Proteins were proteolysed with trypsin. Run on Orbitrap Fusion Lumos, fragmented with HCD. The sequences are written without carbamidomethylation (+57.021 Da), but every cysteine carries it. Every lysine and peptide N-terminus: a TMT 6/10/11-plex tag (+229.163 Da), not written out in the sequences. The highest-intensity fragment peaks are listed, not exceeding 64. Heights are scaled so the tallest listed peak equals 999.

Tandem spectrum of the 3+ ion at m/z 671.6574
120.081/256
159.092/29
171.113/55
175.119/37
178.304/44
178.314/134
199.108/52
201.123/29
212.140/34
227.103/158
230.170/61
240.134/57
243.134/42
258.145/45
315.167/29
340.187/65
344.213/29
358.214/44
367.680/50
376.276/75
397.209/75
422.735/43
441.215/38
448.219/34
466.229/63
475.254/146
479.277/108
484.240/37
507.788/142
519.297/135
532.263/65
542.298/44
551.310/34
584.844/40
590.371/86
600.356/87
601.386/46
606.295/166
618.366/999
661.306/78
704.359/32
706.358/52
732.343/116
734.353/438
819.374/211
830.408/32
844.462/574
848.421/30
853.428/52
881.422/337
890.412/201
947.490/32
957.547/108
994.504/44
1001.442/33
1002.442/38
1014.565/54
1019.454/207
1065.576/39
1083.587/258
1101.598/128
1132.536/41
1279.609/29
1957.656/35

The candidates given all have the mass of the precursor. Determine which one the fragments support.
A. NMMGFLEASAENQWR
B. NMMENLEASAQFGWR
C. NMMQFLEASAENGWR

The answer is C. How many b and y ions does each candidate match? 6 for A, 4 for B and 15 for C.

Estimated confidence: secure, 99%
Assigned peaks: 734.353 b4+; 881.422 b5+; 120.081 F immonium; 819.374 y7+; 1019.454 y9+; 890.412 y8+; 606.295 b3+; 475.254 b2+; 732.343 y6+; 661.306 y5+; 532.263 y4+; 230.170 whole tag; 853.428 a5+; 706.358 a4+; 994.504 b6+; 1132.536 y10+; 1002.442 y9-H2O+ iso1; 175.119 y1+; 1001.442 y9-H2O+; 1279.609 y11+; 159.092 W immonium; 344.213 b1+